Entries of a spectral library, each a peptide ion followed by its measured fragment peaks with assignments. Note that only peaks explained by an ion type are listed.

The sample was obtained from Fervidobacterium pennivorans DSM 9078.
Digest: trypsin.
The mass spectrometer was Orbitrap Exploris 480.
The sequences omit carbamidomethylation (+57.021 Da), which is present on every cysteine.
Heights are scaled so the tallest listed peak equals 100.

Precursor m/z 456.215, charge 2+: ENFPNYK
120.080	100	imm F
129.102	43	y1-H2O+
130.086	14	y1-NH3+
136.075	19	imm Y
147.112	24	y1+
212.102	21	PN internal
216.097	7	a2+
226.082	20	b2-H2O+
244.092	11	b2+
261.138	5	y4++
310.175	21	y2+
375.164	9	PNY internal
407.190	8	y3-NH3+
424.217	19	y3+
504.245	6	y4-NH3+
521.270	57	y4+
668.337	13	y5+
Match confidence: confident, 99%

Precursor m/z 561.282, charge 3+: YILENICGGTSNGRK
129.102	33	y1-H2O+
130.086	4	y1-NH3+
133.043	10	imm C(cam)
136.076	100	imm Y
147.113	7	y1+
199.181	4	IL-CO internal
215.139	12	LE-CO internal
226.082	4	EN-H2O internal
227.177	3	IL internal
243.134	17	LE internal
244.093	8	EN internal
249.160	82	a2+
277.155	20	b2+
339.167	3	LEN-H2O internal
357.176	25	LEN internal
460.208	3	y9-NH3++
468.718	12	y9++
470.261	5	ILEN internal
474.277	3	y4+
525.261	5	y10++
582.281	12	y11++
637.802	6	y12-H2O++
638.292	5	y12-NH3++
646.804	10	y12++
662.356	5	y6+
694.834	4	y13-NH3++
703.346	22	y13++
719.379	9	y7+
759.377	4	y8-NH3+
759.889	3	y14++
776.402	36	y8+
918.428	3	y9-H2O+
919.399	6	y9-NH3+
936.431	54	y9+
1049.512	8	y10+
1163.559	6	y11+
Match confidence: confident, 99%

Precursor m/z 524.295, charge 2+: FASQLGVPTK
120.081	100	imm F
129.102	21	y1-H2O+
130.086	9	y1-NH3+
147.113	25	y1+
191.118	40	a2+
219.113	23	b2+
248.160	7	y2+
327.203	6	y3-H2O+
345.213	65	y3+
501.304	13	y5+
614.387	18	y6+
725.424	5	y7-NH3+
829.475	20	y8+
900.517	8	y9+
Match confidence: confident, 99%

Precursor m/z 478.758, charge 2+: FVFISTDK
120.081	100	imm F
129.102	41	y1-H2O+
130.086	9	y1-NH3+
147.113	15	y1+
173.128	3	IS-CO internal
183.113	6	IS-H2O internal
201.123	17	IS internal
219.149	47	a2+
233.165	10	FI-CO internal
244.129	3	y2-H2O+
247.144	13	b2+
261.160	6	FI internal
262.139	7	y2+
348.194	3	FIS internal
363.188	7	y3+
450.219	21	y4+
563.304	8	y5+
710.372	32	y6+
809.437	5	y7+
Match confidence: confident, 99%

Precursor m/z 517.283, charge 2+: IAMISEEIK
129.102	39	y1-H2O+
130.086	8	y1-NH3+
147.113	22	y1+
157.133	100	a2+
175.090	7	AM-CO internal
183.112	7	IS-H2O internal
185.128	89	b2+
201.123	56	IS internal
203.084	7	AM internal
217.081	11	SE internal
217.137	31	MI-CO internal
245.132	10	MI internal
259.093	5	EE internal
260.197	25	y2+
316.169	13	b3+
346.124	36	SEE internal
371.232	10	y3-H2O+
389.239	10	y3+
459.208	18	ISEE internal
587.304	4	y5-H2O+
605.313	70	y5+
718.397	54	y6+
849.438	84	y7+
920.474	75	y8+
Match confidence: confident, 99%